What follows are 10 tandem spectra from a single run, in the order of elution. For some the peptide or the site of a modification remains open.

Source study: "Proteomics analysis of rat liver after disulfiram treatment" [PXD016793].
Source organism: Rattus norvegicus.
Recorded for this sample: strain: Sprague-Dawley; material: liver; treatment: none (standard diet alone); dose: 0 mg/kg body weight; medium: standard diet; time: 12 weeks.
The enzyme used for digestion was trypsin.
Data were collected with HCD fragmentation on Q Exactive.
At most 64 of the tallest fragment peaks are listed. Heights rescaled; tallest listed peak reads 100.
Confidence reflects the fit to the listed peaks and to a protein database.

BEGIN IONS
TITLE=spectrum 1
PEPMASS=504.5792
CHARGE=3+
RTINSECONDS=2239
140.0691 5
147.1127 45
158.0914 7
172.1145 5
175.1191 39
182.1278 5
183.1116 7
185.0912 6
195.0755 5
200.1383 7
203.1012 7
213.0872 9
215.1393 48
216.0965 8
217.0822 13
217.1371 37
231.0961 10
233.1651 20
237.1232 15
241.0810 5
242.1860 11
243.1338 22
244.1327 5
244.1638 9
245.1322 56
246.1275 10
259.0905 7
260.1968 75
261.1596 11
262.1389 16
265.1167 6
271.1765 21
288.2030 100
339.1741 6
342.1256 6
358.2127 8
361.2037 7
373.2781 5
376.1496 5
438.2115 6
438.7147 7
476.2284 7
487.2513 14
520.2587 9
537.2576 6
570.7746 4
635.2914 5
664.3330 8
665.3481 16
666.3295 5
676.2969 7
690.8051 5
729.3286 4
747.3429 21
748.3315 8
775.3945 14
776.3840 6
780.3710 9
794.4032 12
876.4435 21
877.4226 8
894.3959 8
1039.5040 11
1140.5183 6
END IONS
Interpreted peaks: [(147.11, "y1"), (215.14, "a2"), (243.13, "b2"), (244.13, "y2-H2O"), (262.14, "y2"), (361.20, "y3"), (476.23, "y4"), (520.26, "y8++"), (570.77, "y9++"), (635.29, "y10++"), (690.81, "y11-H2O++"), (775.39, "y6"), (876.44, "y7"), (1039.50, "y8")]
Peptide call: LEETYTNK(+57.02)DVDK
Probability correct: 70%
Competing matches: none close
Precursor neutral mass: 1510.716 Da

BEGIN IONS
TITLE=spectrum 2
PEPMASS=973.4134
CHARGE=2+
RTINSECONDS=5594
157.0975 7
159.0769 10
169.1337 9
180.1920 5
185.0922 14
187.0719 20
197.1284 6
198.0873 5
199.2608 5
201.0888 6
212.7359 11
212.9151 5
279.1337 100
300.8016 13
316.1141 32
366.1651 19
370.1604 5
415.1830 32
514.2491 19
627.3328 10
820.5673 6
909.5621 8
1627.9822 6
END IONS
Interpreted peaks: [(157.10, "int(SP-CO)"), (159.08, "a2"), (185.09, "int(SP)"), (187.07, "b2"), (201.09, "int(AE)"), (279.13, "y2"), (316.11, "b3"), (366.17, "y3"), (415.18, "b4"), (514.25, "b5"), (627.33, "b6")]
Peptide call: DAEVVLC(+57.02)GGTESM(+15.99)SQSPY
Probability correct: 90%
Competing matches: none close
Modified residues: carbamidomethylation on C7 and oxidation on M13
Calculated monoisotopic mass: 1944.8081 Da
Error: +2.1 ppm
Backbone bonds with an ion: 7 of 17
From protein: 3-ketoacyl-CoA thiolase, mitochondrial (Acaa2, P13437)
Organism: Rattus norvegicus
Precursor neutral mass: 1944.812 Da

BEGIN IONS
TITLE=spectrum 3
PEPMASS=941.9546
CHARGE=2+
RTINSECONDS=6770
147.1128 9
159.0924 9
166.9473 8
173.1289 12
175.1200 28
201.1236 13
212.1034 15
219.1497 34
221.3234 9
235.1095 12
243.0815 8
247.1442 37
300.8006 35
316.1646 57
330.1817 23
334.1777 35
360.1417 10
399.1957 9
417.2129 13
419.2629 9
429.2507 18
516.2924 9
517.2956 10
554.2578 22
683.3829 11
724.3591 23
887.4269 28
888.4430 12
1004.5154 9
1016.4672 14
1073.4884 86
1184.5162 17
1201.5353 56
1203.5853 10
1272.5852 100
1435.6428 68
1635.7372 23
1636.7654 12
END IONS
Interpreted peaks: [(173.13, "int(SL-CO)"), (175.12, "y1"), (201.12, "int(SL)"), (219.15, "a2"), (235.11, "int(FS)"), (247.14, "b2"), (316.16, "b3-H2O"), (334.18, "b3"), (429.25, "b4-H2O"), (554.26, "y4"), (724.36, "y6"), (887.43, "y7"), (1016.47, "y8"), (1073.49, "y9"), (1184.52, "y10-NH3"), (1201.54, "y10"), (1272.59, "y11"), (1435.64, "y12"), (1635.74, "y14")]
Peptide call: VFSLYAQGEYGLSYER via the M+1 peak
Probability correct: 99%
Competing matches: none close
Modified residues: none
Calculated monoisotopic mass: 1880.8945 Da
Backbone bonds with an ion: 11 of 15
From protein: Apolipoprotein B-100 (Apob, Q7TMA5)
Organism: Rattus norvegicus
Precursor neutral mass: 1881.895 Da (M+1 peak)

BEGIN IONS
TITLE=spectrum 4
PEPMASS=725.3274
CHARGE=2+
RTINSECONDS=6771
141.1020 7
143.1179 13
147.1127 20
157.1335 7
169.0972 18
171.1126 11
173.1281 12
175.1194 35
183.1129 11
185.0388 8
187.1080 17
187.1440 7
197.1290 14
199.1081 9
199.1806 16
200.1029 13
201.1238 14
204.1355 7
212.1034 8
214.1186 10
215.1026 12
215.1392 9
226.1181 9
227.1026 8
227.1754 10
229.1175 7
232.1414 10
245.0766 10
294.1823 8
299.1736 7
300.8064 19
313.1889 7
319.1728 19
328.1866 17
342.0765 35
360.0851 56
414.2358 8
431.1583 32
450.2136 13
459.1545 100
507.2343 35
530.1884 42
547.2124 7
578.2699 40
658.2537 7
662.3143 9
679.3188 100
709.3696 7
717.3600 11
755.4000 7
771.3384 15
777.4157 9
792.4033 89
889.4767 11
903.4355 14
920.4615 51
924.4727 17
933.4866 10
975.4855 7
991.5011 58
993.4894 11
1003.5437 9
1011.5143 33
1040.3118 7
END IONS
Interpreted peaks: [(143.12, "int(VA-CO)"), (171.11, "int(VA)"), (175.12, "y1"), (187.14, "int(LT-CO)"), (197.13, "int(LT-H2O)"), (200.10, "int(AQ)"), (201.12, "int(EV-CO)"), (215.14, "int(LT)"), (229.12, "int(EV)"), (232.14, "y2"), (299.17, "int(VAQ)"), (313.19, "int(AQL)"), (319.17, "y3"), (342.08, "b3-H2O"), (360.09, "b3"), (414.24, "int(AQLT)"), (431.16, "a4"), (450.21, "y4"), (459.15, "b4"), (507.23, "y5"), (530.19, "b5"), (578.27, "y6"), (658.25, "b6"), (679.32, "y7"), (771.34, "b7"), (792.40, "y8"), (903.44, "y9-NH3"), (920.46, "y9"), (991.50, "y10")]
Peptide call: C(+39.99)SEVAQLTAGMSGR
Probability correct: 70%
Competing matches: none close
Precursor neutral mass: 1448.640 Da

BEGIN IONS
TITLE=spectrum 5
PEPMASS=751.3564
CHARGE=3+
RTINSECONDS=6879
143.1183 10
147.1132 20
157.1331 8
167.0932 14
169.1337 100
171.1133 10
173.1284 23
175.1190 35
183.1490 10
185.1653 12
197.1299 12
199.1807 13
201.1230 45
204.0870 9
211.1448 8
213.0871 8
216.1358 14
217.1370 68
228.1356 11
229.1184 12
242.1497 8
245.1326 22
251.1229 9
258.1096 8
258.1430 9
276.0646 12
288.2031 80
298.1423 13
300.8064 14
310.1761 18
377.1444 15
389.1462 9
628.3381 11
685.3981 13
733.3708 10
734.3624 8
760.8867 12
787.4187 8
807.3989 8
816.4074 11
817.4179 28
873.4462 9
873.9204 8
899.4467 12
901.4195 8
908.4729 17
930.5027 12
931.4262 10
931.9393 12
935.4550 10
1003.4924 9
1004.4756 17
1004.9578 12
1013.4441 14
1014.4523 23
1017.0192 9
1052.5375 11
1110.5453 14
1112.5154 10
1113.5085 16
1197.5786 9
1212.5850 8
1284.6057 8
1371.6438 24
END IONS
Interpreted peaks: [(147.11, "y1"), (217.14, "a2"), (245.13, "b2"), (310.18, "y2"), (377.14, "int(FND)"), (734.36, "y13-NH3++"), (807.40, "y14-H2O++"), (816.41, "y14++"), (873.92, "y15++"), (908.47, "y7"), (1004.48, "y17++"), (1110.55, "y9"), (1197.58, "y10"), (1284.61, "y11"), (1371.64, "y12")]
Peptide call: LMFNDFLSSSSDKQN(+0.98)NLYK
Probability correct: 40%
Competing matches: LMFNDFLSSSSDKQNN(+0.98)LYK, 35%; LMFNDFLSSSSDKQ(+0.98)NNLYK, 20%
The fragments leave the site open.
From protein: Hydroxymethylglutaryl-CoA synthase, mitochondrial (Hmgcs2, P22791)
Organism: Rattus norvegicus
Precursor neutral mass: 2251.047 Da

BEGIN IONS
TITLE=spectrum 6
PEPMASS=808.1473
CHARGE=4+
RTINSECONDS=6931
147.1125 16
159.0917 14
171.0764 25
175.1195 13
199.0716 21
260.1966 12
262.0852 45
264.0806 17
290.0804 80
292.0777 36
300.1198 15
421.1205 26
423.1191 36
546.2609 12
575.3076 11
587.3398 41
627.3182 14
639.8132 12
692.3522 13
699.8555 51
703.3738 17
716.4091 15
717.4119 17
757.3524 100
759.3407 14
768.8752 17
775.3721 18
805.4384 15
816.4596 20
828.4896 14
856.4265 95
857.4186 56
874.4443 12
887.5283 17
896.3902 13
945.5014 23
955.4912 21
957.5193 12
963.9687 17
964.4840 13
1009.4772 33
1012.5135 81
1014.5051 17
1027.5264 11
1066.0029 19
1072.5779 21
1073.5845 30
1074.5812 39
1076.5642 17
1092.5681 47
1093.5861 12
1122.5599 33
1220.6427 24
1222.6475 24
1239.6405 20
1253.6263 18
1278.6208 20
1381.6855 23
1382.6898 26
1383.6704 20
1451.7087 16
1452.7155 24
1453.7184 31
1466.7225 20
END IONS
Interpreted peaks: [(147.11, "y1"), (159.09, "imm(W)"), (587.34, "y5"), (627.32, "b10++"), (768.88, "b13++"), (828.49, "y8"), (957.52, "y9"), (1027.53, "b8"), (1253.63, "b10")]
Peptide call: RYQHVIETPEPGEWELSGYEAAVPITEK via the M+1 peak
Probability correct: 85%
Competing matches: none close
Modified residues: none
Calculated monoisotopic mass: 3227.5775 Da
Backbone bonds with an ion: 7 of 27
From protein: Glucokinase regulatory protein (Gckr, Q07071)
Organism: Rattus norvegicus
Precursor neutral mass: 3228.560 Da (M+1 peak)

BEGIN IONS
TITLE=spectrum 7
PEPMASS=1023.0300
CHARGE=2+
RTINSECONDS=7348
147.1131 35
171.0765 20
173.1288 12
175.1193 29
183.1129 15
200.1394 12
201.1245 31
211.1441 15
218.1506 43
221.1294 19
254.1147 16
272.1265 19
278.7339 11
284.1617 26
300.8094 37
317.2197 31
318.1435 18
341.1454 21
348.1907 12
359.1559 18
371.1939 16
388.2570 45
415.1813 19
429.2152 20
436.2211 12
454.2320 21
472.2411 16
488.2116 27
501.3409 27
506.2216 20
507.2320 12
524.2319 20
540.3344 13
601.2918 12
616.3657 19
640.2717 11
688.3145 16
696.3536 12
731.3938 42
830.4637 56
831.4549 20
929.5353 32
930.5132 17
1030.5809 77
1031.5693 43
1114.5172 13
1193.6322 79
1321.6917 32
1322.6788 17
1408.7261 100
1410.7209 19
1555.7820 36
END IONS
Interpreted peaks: [(147.11, "y1"), (173.13, "a2"), (183.11, "b2-H2O"), (200.14, "y2-H2O"), (201.12, "b2"), (218.15, "y2"), (284.16, "b3-H2O"), (317.22, "y3"), (371.19, "b4-H2O"), (388.26, "y4"), (415.18, "int(DDIA)"), (472.24, "b5-H2O"), (501.34, "y5"), (616.37, "y6"), (696.35, "y13-NH3++"), (731.39, "y7"), (830.46, "y8"), (929.54, "y9"), (1030.58, "y10"), (1193.63, "y11"), (1321.69, "y12"), (1408.73, "y13")]
Peptide call: ISTSTFSQYTVVDDIAVAK
Probability correct: 99%
Competing matches: none close
Modified residues: none
Calculated monoisotopic mass: 2044.0365 Da
Error: +4.4 ppm
Backbone bonds with an ion: 14 of 18
Precursor neutral mass: 2044.045 Da

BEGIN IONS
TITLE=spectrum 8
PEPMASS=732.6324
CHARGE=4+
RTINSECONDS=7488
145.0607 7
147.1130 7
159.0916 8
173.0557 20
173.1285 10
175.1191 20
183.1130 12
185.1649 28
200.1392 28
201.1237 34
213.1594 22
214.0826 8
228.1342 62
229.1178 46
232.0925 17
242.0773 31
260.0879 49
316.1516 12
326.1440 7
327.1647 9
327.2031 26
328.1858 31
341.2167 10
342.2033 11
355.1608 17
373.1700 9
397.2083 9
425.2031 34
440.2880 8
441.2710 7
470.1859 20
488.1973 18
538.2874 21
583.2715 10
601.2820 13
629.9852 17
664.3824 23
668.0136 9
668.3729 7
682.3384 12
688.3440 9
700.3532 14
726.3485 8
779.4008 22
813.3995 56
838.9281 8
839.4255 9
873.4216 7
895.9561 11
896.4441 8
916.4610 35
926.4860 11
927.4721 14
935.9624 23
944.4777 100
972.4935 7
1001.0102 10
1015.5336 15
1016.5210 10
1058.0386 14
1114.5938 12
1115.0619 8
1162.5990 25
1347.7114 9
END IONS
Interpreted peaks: [(145.06, "a2"), (173.06, "b2"), (173.13, "int(SI-CO)"), (175.12, "y1"), (183.11, "int(SI-H2O)"), (185.16, "int(LV-CO)"), (200.14, "int(IN-CO)"), (201.12, "int(SI)"), (213.16, "int(LV)"), (228.13, "int(IN)"), (229.12, "int(ID)"), (232.09, "a3"), (242.08, "b3-H2O"), (260.09, "b3"), (316.15, "int(SID)"), (326.14, "int(PNN)"), (327.20, "int(VIN)"), (328.19, "int(DLV)"), (341.22, "int(INL)"), (342.20, "int(IDL)"), (355.16, "b4-H2O"), (373.17, "b4"), (440.29, "int(LVIN)"), (441.27, "int(IDLV)"), (470.19, "b5-H2O"), (488.20, "b5"), (583.27, "b6-H2O"), (601.28, "b6"), (629.99, "y15+++"), (664.38, "y5"), (682.34, "b7-H2O"), (700.35, "b7"), (726.35, "int(PNNNTK(+57.02))"), (779.40, "y6"), (838.93, "y13++"), (839.43, "y13++ M+1"), (895.96, "y14++"), (916.46, "y7"), (927.47, "b9"), (935.96, "y15-NH3++"), (944.48, "y15++"), (1001.01, "y16++"), (1015.53, "y8"), (1058.04, "y17++"), (1114.59, "y18++"), (1162.60, "y9"), (1347.71, "y10")]
Peptide call: DGSIDLVINLPNNNTK(+57.02)FVHDNYVIR
Probability correct: 75%
Competing matches: none close
Precursor neutral mass: 2926.500 Da

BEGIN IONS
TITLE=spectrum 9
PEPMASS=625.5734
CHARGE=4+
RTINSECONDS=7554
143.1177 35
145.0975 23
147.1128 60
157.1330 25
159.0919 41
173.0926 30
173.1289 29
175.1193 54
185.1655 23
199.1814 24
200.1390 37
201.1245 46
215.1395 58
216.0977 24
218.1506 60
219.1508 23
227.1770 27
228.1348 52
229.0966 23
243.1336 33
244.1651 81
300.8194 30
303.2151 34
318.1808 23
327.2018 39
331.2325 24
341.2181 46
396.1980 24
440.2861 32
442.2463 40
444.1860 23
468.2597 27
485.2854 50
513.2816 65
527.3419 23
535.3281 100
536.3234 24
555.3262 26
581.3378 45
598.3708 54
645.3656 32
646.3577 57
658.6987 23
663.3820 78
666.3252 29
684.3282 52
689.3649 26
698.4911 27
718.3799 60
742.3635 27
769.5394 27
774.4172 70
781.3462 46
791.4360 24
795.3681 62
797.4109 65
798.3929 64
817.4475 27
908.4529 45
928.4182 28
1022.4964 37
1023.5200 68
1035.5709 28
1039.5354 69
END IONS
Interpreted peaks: [(145.10, "a2"), (147.11, "y1"), (173.09, "b2"), (200.14, "y2-H2O"), (201.12, "y2-NH3"), (218.15, "y2"), (318.18, "int(GFL)"), (331.23, "y3"), (535.33, "y5"), (646.36, "y6-NH3"), (663.38, "y6"), (666.33, "b6"), (774.42, "y7-NH3"), (791.44, "y7"), (795.37, "b7"), (798.39, "b14++"), (908.45, "b8")]
Peptide call: TANHLEELN(+0.98)KELSDIQQGFLAK
Probability correct: 75%
Competing matches: TANHLEELNKELSDIQQGFLAK via the M+1 peak, 10%
A deamidated peptide is hard to tell from a heavier isotope of the unmodified one.
From protein: BAG family molecular chaperone regulator 1 (Bag1, B0K019)
Organism: Rattus norvegicus
Precursor neutral mass: 2498.264 Da

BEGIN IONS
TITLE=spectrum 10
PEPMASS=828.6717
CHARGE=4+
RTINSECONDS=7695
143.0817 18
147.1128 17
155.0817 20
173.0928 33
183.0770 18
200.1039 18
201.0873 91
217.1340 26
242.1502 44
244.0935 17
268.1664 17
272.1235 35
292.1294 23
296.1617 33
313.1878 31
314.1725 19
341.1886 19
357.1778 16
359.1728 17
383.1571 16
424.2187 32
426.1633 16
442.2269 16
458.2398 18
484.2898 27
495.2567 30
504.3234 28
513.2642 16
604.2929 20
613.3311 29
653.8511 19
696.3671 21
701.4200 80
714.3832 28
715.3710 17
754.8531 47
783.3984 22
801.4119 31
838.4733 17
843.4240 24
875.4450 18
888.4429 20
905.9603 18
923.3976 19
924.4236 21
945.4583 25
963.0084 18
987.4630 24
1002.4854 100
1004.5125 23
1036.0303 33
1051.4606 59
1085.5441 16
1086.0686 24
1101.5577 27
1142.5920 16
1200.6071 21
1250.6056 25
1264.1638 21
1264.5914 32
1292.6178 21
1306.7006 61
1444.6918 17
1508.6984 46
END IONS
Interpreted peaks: [(147.11, "y1"), (173.09, "a2"), (183.08, "b2-H2O"), (200.10, "int(AGA)"), (201.09, "b2"), (244.09, "int(GAD)"), (272.12, "int(AAE)"), (296.16, "b3-H2O"), (313.19, "int(ALQ)"), (314.17, "b3"), (357.18, "int(GADL)"), (424.22, "b4-H2O"), (442.23, "b4"), (495.26, "b5-H2O"), (513.26, "b5"), (653.85, "y12++"), (701.42, "y7"), (838.47, "y8"), (905.96, "y16++"), (1002.49, "b19++"), (1036.03, "y18++"), (1085.54, "y19++"), (1306.70, "y12")]
Peptide call: EALQAAEAGADLVM(+15.99)LDNFKPEELHPTAATLK via the M+2 peak
Probability correct: 75%
Competing matches: EALQAAEAGADLVM(+15.99)LDN(+0.98)FKPEELHPTAATLK via the M+1 peak, 15%
A deamidated peptide is hard to tell from a heavier isotope of the unmodified one.
From protein: Nicotinate-nucleotide pyrophosphorylase [carboxylating] (Qprt, Q5I0M2)
Organism: Rattus norvegicus
Precursor neutral mass: 3310.658 Da (M+2 peak)